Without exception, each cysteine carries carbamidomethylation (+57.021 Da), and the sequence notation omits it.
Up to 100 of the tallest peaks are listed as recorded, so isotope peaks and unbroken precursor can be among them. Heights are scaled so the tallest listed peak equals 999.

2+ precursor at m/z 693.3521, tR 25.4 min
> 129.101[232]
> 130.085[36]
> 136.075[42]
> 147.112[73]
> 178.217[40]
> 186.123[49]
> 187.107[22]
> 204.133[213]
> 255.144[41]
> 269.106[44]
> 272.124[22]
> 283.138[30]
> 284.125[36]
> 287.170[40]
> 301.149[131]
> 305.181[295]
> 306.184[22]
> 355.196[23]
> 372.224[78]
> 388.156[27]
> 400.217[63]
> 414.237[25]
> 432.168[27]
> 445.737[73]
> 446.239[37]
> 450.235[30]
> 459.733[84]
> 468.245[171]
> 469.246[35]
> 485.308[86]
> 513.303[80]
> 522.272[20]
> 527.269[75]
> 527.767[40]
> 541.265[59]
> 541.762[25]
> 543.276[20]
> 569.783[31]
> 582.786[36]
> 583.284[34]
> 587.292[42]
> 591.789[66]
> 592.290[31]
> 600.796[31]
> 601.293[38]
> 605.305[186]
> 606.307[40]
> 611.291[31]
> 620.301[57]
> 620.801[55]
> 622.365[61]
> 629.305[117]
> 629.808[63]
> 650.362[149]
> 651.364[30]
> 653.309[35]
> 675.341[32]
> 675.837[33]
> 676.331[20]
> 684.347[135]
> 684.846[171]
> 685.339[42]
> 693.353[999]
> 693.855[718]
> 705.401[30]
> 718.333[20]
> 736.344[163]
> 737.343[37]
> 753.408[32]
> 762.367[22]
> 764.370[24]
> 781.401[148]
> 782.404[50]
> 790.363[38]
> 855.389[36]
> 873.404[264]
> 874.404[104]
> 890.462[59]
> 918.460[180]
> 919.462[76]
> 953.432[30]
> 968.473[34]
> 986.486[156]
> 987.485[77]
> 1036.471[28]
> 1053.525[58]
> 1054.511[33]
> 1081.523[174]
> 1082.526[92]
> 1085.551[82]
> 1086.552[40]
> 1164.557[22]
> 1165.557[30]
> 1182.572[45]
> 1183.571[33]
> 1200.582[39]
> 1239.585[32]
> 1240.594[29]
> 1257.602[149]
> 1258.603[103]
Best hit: KGDVLHMHYTGK
Match confidence: confident, 99%
Formula: C61H96N18O17S
Monoisotopic mass: 1384.6922 Da
Error: -1.8 ppm
Matched intensity: 91%
Bonds covered: 11 of 11
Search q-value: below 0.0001
Source protein: Peptidyl-prolyl cis-trans isomerase FKBP2 (FKBP2, P26885)
Location: 48-59
Residues whose order the peaks leave open: none
Interpreted peaks: y1-H2O (129.101) | y1-NH3 (130.085) | immonium Y (136.075) | y1 (147.112) | b2 (186.123) | y2-NH3 (187.107) | y2 (204.133) | internal HM (269.106) | internal GDV (272.124) | b3-H2O (283.138) | b3-NH3 (284.125) | y3-H2O (287.170) | b3 (301.149) | y3 (305.181) | y3 iso1 (306.184) | a4 (372.224) | b4 (400.217) | internal MHY (432.168) | y4-H2O (450.235) | b8++ (459.733) | y4 (468.245) | y4 iso1 (469.246) | a5 (485.308) | b5 (513.303) | b9++ (541.265) | b9++ iso1 (541.762) | y9++ (543.276) | b10-H2O++ (582.786) | b10-H2O++ iso1 (583.284) | y5-H2O (587.292) | b10++ (591.789) | b10++ iso1 (592.290) | y10++ (600.796) | y10++ iso1 (601.293) | y5 (605.305) | y5 iso1 (606.307) | b11-H2O++ (611.291) | b11++ (620.301) | b11++ iso1 (620.801) | a6 (622.365) | y11++ (629.305) | y11++ iso1 (629.808) | b6 (650.362) | b6 iso1 (651.364) | parent-H2O++ (684.347) | parent-NH3++ (684.846) | parent++ (693.353) | parent++ iso1 (693.855) | y6-H2O (718.333) | y6 (736.344) | y6 iso1 (737.343) | a7 (753.408) | b7-NH3 (764.370) | b7 (781.401) | b7 iso1 (782.404) | y7-H2O (855.389) | y7 (873.404) | y7 iso1 (874.404) | a8 (890.462) | b8 (918.460) | b8 iso1 (919.462) | y8-H2O (968.473) | y8 (986.486) | y8 iso1 (987.485) | a9 (1053.525) | b9 (1081.523) | b9 iso1 (1082.526) | y9 (1085.551) | y9 iso1 (1086.552) | b10-H2O (1164.557) | b10-NH3 (1165.557) | b10 (1182.572) | b10 iso1 (1183.571) | y10 (1200.582) | b11 (1239.585) | b11 iso1 (1240.594) | y11 (1257.602) | y11 iso1 (1258.603)

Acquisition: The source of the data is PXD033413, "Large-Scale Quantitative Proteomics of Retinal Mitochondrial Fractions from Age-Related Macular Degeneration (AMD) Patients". The material is from Homo sapiens. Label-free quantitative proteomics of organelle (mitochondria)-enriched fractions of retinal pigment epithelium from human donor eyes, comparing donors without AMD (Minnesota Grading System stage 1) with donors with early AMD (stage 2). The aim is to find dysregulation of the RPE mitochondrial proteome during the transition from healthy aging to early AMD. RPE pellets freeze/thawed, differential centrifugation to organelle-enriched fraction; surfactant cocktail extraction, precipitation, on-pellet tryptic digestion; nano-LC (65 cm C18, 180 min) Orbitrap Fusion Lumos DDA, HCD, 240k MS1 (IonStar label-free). Conditions of this sample: material: retinal pigment epithelium, organelle-enriched fraction; clinical group: no AMD (Minnesota Grading System stage 1). The digestion used trypsin. The instrument in this experiment was Orbitrap Fusion Lumos.